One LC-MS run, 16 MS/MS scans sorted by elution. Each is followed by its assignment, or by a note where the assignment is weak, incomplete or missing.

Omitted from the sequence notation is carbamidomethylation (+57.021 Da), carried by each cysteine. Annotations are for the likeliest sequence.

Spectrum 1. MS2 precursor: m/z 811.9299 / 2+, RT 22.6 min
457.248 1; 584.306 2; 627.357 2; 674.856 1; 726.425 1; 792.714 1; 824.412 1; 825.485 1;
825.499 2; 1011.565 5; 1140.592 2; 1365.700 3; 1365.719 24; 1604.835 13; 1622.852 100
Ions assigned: y5 (457.25); y7 (627.36); y14-17^2+ (674.86); y8 (726.43); y9 (825.50); y11 (1011.57); y12 (1140.59); y14 (1365.72); precursor (1622.85)
Likeliest peptide: EKPQEGEVVAVGPGAR
Chance of being right: 90%
Also possible: none
Chemical formula: C69H115N21O24; Calculated mass: 1621.8424 Da; Protein's organism: Caulobacter vibrioides; Precursor neutral mass: 1621.845 Da; Order not fixed by the main ion series: E1-K2, P3-Q4, G6-E7, A10-V11, G12-R16

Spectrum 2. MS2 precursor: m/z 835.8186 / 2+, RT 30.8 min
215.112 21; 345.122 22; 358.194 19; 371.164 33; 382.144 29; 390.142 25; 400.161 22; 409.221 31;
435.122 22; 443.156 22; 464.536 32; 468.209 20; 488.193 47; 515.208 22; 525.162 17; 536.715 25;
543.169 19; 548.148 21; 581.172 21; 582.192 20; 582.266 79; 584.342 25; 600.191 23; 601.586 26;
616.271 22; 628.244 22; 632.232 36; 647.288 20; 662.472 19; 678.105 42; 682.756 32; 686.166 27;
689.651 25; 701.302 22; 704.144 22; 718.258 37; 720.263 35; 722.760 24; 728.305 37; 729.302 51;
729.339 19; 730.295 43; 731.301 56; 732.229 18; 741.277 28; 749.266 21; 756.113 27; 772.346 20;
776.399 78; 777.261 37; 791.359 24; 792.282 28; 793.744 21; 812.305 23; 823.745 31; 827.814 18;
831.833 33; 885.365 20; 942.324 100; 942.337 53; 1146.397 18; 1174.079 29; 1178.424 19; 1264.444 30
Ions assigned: y4-18 (525.16); y5-18 (582.19); b9 (582.27); a10 (701.30); b10 (729.30); y9 (942.34); y11 (1146.40)
Likeliest peptide: GGGAPAGGGM[Oxidation]PGGMGDM[Oxidation]DF
Chance of being right: 85%
Also possible: none
Chemical formula: C66H99N19O26S3; Calculated mass: 1669.6171 Da; Protein's organism: Caulobacter vibrioides; Precursor neutral mass: 1669.623 Da; Order not fixed by the main ion series: G1-G8, P11-F19

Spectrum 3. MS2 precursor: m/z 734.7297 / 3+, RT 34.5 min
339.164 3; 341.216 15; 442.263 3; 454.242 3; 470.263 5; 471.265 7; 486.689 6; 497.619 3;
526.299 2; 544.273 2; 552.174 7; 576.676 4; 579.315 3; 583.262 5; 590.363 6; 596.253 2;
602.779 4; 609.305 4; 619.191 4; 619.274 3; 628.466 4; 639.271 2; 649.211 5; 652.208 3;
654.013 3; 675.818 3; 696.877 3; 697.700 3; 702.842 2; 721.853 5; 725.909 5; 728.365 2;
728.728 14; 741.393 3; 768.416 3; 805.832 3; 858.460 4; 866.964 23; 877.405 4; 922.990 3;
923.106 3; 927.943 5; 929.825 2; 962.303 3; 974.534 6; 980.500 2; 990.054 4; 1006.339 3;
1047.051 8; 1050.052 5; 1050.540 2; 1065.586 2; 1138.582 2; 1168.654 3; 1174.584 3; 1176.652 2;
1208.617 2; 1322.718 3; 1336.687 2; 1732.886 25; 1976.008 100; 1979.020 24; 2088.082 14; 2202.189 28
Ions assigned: b3 (341.22); a4 (442.26); b4 (470.26); y5-17 (544.27); y13^2+ (696.88); precursor-18^3+ (728.73); y17-17^2+ (858.46); y17^2+ (866.96); y18-17^2+ (922.99); y9 (974.53); b11 (1065.59); y11 (1208.62); y19 (1976.01)
Likeliest peptide: IINEPTAAALAYGLDKNDGKK
Chance of being right: 90%
Also possible: none
Chemical formula: C97H160N26O32; Calculated mass: 2201.1692 Da; Protein's organism: Caulobacter vibrioides; Precursor neutral mass: 2201.167 Da; Order not fixed by the main ion series: P5-A8, A9-L10, G13-K21

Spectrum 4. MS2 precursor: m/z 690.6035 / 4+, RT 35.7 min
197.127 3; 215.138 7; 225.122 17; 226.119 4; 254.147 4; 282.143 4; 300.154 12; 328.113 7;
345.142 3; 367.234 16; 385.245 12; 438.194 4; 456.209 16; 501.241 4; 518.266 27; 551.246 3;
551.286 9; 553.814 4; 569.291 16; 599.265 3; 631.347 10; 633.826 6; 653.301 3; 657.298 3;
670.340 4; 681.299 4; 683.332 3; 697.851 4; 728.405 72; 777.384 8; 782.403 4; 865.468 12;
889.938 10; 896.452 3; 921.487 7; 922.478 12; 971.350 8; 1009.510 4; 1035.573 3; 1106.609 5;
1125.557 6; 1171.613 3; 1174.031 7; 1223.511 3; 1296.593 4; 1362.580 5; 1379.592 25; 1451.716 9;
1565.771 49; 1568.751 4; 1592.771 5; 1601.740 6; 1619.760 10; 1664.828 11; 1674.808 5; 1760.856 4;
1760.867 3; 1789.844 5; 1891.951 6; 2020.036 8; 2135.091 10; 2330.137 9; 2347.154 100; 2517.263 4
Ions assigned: a2 (215.14); b2-18 (225.12); b3-18 (282.14); b3 (300.15); PDD internal (328.11); PDDK internal (456.21); y6-17 (501.24); y6 (518.27); y12^2+ (553.81); PDDKL internal (569.29); y7 (631.35); y13^2+ (633.83); PDDKLN internal (683.33); y15^2+ (697.85); y8 (728.41); y9 (865.47); y19^2+ (889.94); y10 (922.48); y11 (1035.57); y12 (1106.61); y23^2+ (1125.56); y16 (1451.72); y17 (1565.77); y18 (1664.83); y19-18 (1760.86); y20 (1891.95); y21 (2020.04); y22 (2135.09); y24-17 (2330.14); y24 (2347.15); y26 (2517.26)
Likeliest peptide: ELGIPDDKLNVNGGACALGHPIGASGAR
Chance of being right: 99%
Also possible: none
Chemical formula: C116H191N37O39S; Calculated mass: 2758.3821 Da; Protein's organism: Caulobacter vibrioides; Precursor neutral mass: 2758.385 Da; Order not fixed by the main ion series: E1-L2, G14-A15, G23-R28

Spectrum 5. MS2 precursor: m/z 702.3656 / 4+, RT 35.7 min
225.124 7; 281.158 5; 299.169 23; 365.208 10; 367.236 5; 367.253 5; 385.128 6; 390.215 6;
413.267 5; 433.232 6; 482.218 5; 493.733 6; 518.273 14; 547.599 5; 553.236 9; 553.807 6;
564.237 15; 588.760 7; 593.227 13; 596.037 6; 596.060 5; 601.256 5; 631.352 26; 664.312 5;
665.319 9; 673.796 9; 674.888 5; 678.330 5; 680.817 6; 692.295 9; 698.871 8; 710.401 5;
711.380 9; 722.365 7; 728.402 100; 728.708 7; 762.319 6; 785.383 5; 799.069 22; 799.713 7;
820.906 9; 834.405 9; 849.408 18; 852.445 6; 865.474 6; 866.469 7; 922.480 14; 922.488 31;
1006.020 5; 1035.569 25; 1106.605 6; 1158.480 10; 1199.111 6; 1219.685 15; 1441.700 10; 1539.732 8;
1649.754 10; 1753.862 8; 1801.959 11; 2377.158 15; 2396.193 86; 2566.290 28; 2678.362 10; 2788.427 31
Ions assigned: b2-17 (225.12); b3-18 (281.16); b3 (299.17); y4 (390.22); y9^2+ (433.23); b10-18^2+ (493.73); y6 (518.27); y12^2+ (553.81); PDDGAH internal (593.23); y7 (631.35); y8-18 (710.40); y8-17 (711.38); y8 (728.40); b17-18^2+ (785.38); y26^3+ (799.07); b9-18 (849.41); y19^2+ (852.45); y9 (865.47); y10 (922.49); y22^2+ (1006.02); y11 (1035.57); y12 (1106.61); y13 (1219.69); b15-18 (1441.70); b19-18 (1753.86); y26-18 (2377.16); y29 (2678.36)
Likeliest peptide: QLGLPDDGAHVNANGGAIALGHPLGASGAR
Chance of being right: 90%
Also possible: none
Chemical formula: C119H192N40O39; Calculated mass: 2805.4270 Da; Precursor neutral mass: 2805.433 Da; Order not fixed by the main ion series: L2-G3, P5-G8, A9-V11, N12-A17, G25-A26, S27-R30

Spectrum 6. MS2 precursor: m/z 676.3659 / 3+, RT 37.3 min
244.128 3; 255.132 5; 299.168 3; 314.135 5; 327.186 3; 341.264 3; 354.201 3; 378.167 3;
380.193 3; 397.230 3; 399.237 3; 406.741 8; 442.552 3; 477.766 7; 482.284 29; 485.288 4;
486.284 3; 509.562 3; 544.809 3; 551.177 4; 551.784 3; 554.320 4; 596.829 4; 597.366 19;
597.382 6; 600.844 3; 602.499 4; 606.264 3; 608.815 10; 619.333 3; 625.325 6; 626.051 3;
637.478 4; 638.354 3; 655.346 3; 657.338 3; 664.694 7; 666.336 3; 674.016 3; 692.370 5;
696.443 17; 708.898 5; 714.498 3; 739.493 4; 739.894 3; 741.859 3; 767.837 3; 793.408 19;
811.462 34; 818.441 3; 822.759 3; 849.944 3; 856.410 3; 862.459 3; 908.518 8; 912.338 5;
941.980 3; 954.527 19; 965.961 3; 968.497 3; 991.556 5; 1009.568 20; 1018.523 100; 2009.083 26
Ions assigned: DPT internal (314.14); a3 (341.26); b7-18^2+ (397.23); b10-18^2+ (544.81); y10-17^2+ (551.78); b5 (597.37); y11^2+ (608.82); y12^2+ (666.34); y6 (692.37); b6 (696.44); b13-18^2+ (708.90); y7 (793.41); b7 (811.46); b8 (908.52); y9-64 (954.53); b9-18 (991.56); b9 (1009.57); y9 (1018.52)
Likeliest peptide: RVLDIVDPTPQTVDALM[Oxidation]K
Chance of being right: 90%
Also possible: none
Chemical formula: C88H151N23O29S; Calculated mass: 2026.0769 Da; Protein's organism: Caulobacter vibrioides; Precursor neutral mass: 2026.076 Da; Order not fixed by the main ion series: R1-I5, P10-Q11, V13-K18

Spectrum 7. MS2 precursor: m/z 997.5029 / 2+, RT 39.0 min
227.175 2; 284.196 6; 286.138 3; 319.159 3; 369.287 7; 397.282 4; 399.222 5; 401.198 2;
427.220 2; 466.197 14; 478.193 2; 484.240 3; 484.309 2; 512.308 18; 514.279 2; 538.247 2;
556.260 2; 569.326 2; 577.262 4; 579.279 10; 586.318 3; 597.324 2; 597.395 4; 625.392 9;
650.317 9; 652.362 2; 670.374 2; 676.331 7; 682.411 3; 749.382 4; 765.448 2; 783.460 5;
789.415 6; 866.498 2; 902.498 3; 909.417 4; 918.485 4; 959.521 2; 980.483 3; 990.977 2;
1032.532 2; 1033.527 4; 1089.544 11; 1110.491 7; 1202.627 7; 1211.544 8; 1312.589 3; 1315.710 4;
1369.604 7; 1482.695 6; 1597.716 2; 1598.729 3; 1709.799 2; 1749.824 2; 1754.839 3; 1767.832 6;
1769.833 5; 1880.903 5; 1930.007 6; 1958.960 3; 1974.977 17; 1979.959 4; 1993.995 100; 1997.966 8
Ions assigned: b2 (227.18); b3 (284.20); GID internal (286.14); y3 (319.16); a4 (369.29); b4 (397.28); IGID internal (399.22); y4 (466.20); a5 (484.31); b5 (512.31); y5 (579.28); y6-64 (586.32); a6 (597.40); b6 (625.39); y6 (650.32); b7 (682.41); y7 (749.38); b8-18 (765.45); b8 (783.46); b9-18 (866.50); y8 (909.42); y10 (1110.49); y11 (1211.54); y12 (1312.59); y13 (1369.60); y14 (1482.70); y15 (1597.72); y15 isotope (1598.73); y17-18 (1749.82); y17 (1767.83); y18 (1880.90); precursor (1994.00)
Likeliest peptide: IIGIDLGTTNSCVAIM[Oxidation]DGK
Chance of being right: 99%
Also possible: none
Chemical formula: C83H144N22O30S2; Calculated mass: 1992.9860 Da; Protein's organism: Caulobacter vibrioides; Precursor neutral mass: 1992.991 Da; Order not fixed by the main ion series: N10-S11, D17-K19
Probably mixed in: AQYDVVIIGGGPGGYNAAIR (2+), giving b4 (478.19); b5 (577.26); b6 (676.33); b7 (789.42); b8 (902.50); y9 (918.49); b9 (959.52); y12 (1089.54); y13 (1202.63); y14 (1315.71)

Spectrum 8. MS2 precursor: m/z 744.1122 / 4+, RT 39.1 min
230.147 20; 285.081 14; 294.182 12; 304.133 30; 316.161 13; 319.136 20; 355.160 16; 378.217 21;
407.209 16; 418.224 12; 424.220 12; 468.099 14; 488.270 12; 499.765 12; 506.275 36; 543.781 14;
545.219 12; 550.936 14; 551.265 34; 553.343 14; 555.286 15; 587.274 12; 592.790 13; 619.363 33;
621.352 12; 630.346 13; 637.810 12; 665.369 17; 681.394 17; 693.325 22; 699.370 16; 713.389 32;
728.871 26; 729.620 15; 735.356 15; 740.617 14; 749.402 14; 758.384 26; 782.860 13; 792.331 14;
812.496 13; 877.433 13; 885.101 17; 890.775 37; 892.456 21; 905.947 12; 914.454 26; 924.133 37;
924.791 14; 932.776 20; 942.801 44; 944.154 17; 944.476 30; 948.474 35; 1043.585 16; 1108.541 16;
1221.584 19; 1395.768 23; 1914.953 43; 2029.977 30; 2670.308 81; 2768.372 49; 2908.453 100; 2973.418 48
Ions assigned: b3 (304.13); y3 (407.21); y4-18 (488.27); y4 (506.28); y5 (619.36); y11^2+ (630.35); b7 (758.38); y7 (877.43); y23^3+ (890.78); y16-17^2+ (905.95); y16^2+ (914.45); y25^3+ (942.80); b8 (944.48); y8 (948.47); y19^2+ (1108.54); y17 (1914.95); y18 (2029.98); y23 (2670.31); precursor (2973.42)
Likeliest peptide: M[Oxidation]GVTKPQWDSTCAVHPTLAEELVTMR
Chance of being right: 90%
Also possible: none
Chemical formula: C127H205N35O41S3; Calculated mass: 2972.4194 Da; Protein's organism: Caulobacter vibrioides; Precursor neutral mass: 2972.420 Da; Order not fixed by the main ion series: G2-V3, T4-Q7, T11-H15, P16-L18, T24-R26

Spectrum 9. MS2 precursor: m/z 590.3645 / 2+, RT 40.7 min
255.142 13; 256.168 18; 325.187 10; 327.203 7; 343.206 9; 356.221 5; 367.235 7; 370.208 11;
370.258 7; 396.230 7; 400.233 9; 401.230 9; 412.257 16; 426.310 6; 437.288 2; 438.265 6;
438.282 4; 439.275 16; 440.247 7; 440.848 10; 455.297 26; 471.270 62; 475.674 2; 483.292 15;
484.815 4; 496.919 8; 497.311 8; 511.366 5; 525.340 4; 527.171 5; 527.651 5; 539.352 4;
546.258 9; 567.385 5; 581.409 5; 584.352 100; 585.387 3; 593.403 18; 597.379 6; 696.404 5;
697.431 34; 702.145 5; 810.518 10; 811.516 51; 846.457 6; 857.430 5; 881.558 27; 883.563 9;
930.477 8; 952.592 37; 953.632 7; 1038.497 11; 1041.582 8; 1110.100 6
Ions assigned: y2-17 (255.14); y3 (343.21); b5 (370.21); y4 (400.23); a6 (455.30); y5 (471.27); b6 (483.29); y6 (584.35); y7 (697.43); y8 (810.52); y9 (881.56); y10 (952.59)
Likeliest peptide: GAVAALLLAGAPR
Chance of being right: 99%
Also possible: none
Chemical formula: C53H94N16O14; Calculated mass: 1178.7135 Da; Protein's organism: Caulobacter vibrioides; Precursor neutral mass: 1178.714 Da; Order not fixed by the main ion series: G1-V3, A11-R13

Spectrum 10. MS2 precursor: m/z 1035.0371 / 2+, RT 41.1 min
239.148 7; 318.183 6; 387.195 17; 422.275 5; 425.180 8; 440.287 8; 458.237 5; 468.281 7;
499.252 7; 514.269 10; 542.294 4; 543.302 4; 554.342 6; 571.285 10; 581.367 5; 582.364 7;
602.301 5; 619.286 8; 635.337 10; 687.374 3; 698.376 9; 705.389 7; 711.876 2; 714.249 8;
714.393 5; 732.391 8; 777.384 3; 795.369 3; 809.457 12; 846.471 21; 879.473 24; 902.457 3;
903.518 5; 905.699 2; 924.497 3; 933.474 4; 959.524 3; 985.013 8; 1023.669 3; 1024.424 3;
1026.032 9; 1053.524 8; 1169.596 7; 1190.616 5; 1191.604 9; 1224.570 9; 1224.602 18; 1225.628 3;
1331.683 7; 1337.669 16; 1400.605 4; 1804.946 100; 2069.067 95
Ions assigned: y3 (387.20); y4 (458.24); PLGSI internal (468.28); b5-18 (514.27); PLGSIL internal (581.37); b7-18 (714.39); b7 (732.39); y8 (879.47); b10 (959.52); precursor-18^2+ (1026.03); y10 (1053.52); b13 (1190.62); y13 (1224.60); y14 (1337.67); y19 (1804.95); precursor (2069.07)
Likeliest peptide: TYPLGSILGGGSSPPLNAPDR
Chance of being right: 90%
Also possible: none
Chemical formula: C91H145N25O30; Calculated mass: 2068.0589 Da; Protein's organism: Caulobacter vibrioides; Precursor neutral mass: 2068.060 Da; Order not fixed by the main ion series: T1-Y2, P3-I7, P14-N17, P19-R21

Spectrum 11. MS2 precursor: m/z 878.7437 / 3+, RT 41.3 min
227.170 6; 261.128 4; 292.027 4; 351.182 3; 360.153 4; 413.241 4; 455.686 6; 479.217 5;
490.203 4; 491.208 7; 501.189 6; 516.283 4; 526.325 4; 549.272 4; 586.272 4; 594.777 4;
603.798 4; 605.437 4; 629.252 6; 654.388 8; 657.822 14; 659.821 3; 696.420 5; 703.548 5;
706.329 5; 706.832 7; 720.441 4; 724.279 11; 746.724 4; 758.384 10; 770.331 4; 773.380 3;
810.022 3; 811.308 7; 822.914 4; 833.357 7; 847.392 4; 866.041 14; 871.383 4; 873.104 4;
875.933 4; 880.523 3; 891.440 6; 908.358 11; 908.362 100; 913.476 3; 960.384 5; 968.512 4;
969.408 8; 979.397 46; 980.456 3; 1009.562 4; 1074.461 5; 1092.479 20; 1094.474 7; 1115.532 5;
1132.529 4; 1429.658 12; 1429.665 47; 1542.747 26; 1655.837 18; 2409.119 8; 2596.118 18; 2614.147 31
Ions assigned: ADIL internal (413.24); y9^2+ (490.20); y11-17^2+ (594.78); b6 (654.39); y6 (724.28); y7 (811.31); y8 (908.36); y9 (979.40); y10-18 (1074.46); y10 (1092.48); b10 (1115.53); b14 (1429.67); b15 (1542.75); b16 (1655.84)
Likeliest peptide: LIEQGLM[Oxidation]QADAGADILAPSDMMDGR
Chance of being right: 90%
Also possible: none
Chemical formula: C108H180N30O40S3; Calculated mass: 2633.2135 Da; Protein's organism: Caulobacter vibrioides; Precursor neutral mass: 2633.209 Da; Order not fixed by the main ion series: L1-L6, M7-D10, A11-D14, D20-R25

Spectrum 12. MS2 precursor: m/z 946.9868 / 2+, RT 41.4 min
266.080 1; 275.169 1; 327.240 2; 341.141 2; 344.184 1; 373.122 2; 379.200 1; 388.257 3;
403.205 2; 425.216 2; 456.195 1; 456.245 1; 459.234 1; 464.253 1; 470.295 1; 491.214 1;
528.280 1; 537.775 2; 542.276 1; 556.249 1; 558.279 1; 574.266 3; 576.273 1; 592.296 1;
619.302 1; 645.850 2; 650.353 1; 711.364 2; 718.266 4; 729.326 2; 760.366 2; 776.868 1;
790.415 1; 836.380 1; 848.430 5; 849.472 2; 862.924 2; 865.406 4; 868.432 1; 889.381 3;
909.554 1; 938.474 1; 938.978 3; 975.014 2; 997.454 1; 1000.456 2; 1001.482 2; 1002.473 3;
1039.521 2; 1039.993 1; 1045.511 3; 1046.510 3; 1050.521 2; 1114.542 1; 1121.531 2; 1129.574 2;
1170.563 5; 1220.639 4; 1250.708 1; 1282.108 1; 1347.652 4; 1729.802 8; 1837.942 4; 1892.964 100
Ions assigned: y3 (275.17); y4 (388.26); b4 (459.23); b5-18 (556.25); b5 (574.27); y6 (650.35); b7 (760.37); b16-17^2+ (865.41); precursor-17^2+ (938.47); b9 (1045.51); b9 isotope (1046.51); y11 (1220.64); b16-17 (1729.80); precursor (1892.96)
Likeliest peptide: KACVDVSWVTPDFLAGK
Chance of being right: 90%
Also possible: none
Chemical formula: C86H133N21O25S; Calculated mass: 1891.9502 Da; Protein's organism: Caulobacter vibrioides; Precursor neutral mass: 1891.959 Da; Order not fixed by the main ion series: K1-V4, W8-V9, T10-P11, D12-F13, A15-K17

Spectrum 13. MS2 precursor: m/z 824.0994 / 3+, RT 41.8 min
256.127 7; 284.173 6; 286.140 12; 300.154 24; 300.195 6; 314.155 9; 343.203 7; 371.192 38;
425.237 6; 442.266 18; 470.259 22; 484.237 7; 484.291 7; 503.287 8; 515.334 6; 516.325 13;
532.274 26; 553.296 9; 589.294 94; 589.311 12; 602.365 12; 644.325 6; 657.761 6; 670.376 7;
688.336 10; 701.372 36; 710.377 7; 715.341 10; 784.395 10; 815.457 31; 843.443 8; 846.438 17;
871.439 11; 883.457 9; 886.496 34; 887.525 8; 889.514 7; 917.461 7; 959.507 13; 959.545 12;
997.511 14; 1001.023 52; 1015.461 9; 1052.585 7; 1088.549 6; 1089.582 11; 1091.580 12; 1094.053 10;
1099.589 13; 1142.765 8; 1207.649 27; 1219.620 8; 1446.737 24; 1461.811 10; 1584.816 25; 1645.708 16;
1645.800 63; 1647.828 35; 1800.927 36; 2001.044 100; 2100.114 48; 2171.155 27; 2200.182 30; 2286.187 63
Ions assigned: y7-18^2+ (286.14); b3 (300.15); b4 (371.19); a5 (442.27); b5 (470.26); y6 (532.27); y7 (589.29); b7 (670.38); b15-17^2+ (784.40); y9 (815.46); y17^2+ (843.44); y10 (886.50); y20^2+ (1001.02); b15 (1584.82); y18 (1800.93); y20 (2001.04); y21 (2100.11); y22 (2171.16); y23 (2286.19)
Likeliest peptide: ALDAVSLDVNRGEMIALIGPSGSGK
Chance of being right: 90%
Also possible: none
Chemical formula: C105H180N30O36S; Calculated mass: 2469.2897 Da; Protein's organism: Caulobacter vibrioides; Precursor neutral mass: 2469.276 Da; Order not fixed by the main ion series: A1-L2, S6-L7, V9-I15, P20-K25

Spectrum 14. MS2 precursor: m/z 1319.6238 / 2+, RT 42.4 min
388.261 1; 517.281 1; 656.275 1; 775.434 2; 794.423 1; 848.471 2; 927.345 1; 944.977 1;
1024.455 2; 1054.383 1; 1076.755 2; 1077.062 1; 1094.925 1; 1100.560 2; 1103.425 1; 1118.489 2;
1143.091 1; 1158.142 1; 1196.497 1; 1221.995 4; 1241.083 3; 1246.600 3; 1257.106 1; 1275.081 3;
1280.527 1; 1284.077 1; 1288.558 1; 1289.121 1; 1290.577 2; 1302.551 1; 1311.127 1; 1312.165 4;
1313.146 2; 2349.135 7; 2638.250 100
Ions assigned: y4 (388.26); y24-18^2+ (1275.08); b12 (1280.53); precursor-17^2+ (1311.13); y22 (2349.14); precursor (2638.25)
Likeliest peptide: ASMPGM[Oxidation]M[Oxidation]DTVLNLGLNDETVEGLAK
Chance of being right: 55%
Also possible: none
Precursor neutral mass: 2637.233 Da

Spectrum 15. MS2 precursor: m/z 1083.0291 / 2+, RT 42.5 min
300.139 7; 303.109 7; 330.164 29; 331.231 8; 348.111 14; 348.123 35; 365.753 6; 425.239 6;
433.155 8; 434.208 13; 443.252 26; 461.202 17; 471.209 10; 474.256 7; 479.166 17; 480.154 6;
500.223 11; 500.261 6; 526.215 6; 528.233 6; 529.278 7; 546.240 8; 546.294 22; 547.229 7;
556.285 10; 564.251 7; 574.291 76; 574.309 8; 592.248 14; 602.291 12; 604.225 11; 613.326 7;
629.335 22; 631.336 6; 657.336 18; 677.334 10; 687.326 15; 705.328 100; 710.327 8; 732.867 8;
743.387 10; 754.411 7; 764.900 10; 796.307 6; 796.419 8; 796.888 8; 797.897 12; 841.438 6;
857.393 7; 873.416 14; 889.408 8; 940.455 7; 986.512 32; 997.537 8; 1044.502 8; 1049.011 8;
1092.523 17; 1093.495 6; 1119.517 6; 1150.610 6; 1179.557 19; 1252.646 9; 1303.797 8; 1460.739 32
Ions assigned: MPA internal (300.14); TDI internal (330.16); y3 (331.23); b3 (348.12); TDIL internal (443.25); b4 (461.20); a5 (546.29); b5-18 (556.29); b5 (574.29); PTM[Oxidation]EE internal (604.23); a6 (677.33); b6-18 (687.33); b6 (705.33); b8 (873.42); b9 (986.51); y10 (1092.52); y11 (1179.56); y14 (1460.74)
Likeliest peptide: MTDILMPALSPTM[Oxidation]EEGTLAK
Chance of being right: 90%
Also possible: none
Chemical formula: C92H157N21O32S3; Calculated mass: 2164.0466 Da; Protein's organism: Caulobacter vibrioides; Precursor neutral mass: 2164.044 Da; Order not fixed by the main ion series: M1-D3, P7-A8, P11-T17, L18-K20

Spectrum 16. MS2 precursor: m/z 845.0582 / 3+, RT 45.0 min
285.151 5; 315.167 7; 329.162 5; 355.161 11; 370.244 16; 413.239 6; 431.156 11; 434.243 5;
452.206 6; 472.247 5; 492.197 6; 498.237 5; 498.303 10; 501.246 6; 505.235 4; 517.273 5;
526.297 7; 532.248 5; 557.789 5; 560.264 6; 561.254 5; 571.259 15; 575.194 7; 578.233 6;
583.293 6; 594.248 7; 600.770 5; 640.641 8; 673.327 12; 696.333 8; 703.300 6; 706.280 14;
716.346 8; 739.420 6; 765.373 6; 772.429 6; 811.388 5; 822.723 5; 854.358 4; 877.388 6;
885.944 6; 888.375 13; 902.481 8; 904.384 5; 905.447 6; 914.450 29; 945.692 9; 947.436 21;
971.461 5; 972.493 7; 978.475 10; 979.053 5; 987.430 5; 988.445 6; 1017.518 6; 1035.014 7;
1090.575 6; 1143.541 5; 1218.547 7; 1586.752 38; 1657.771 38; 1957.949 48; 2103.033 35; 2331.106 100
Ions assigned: y3-18 (329.16); b4 (431.16); PMFQG internal (561.25); y5 (571.26); b5 (578.23); y10-17^2+ (600.77); b6 (706.28); y14^2+ (765.37); y17^2+ (885.94); y7 (888.38); y18-18^2+ (905.45); y18^2+ (914.45); b9 (947.44); y19^2+ (978.48); y8 (987.43); y15 (1586.75); y16 (1657.77); y20 (2103.03); y22 (2331.11)
Likeliest peptide: DSPMFQGLAGVGGVETVWMSHGDR
Chance of being right: 90%
Also possible: none
Chemical formula: C109H165N31O35S2; Calculated mass: 2532.1526 Da; Protein's organism: Caulobacter vibrioides; Precursor neutral mass: 2532.153 Da; Order not fixed by the main ion series: D1-S2, P3-M4, V11-T16, W18-M19, S20-R24

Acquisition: Sample organism: Caulobacter vibrioides NA1000. Sample details: strain: NA1000; material: whole cells. Proteolysis: trypsin. The spectra were recorded on timsTOF Pro.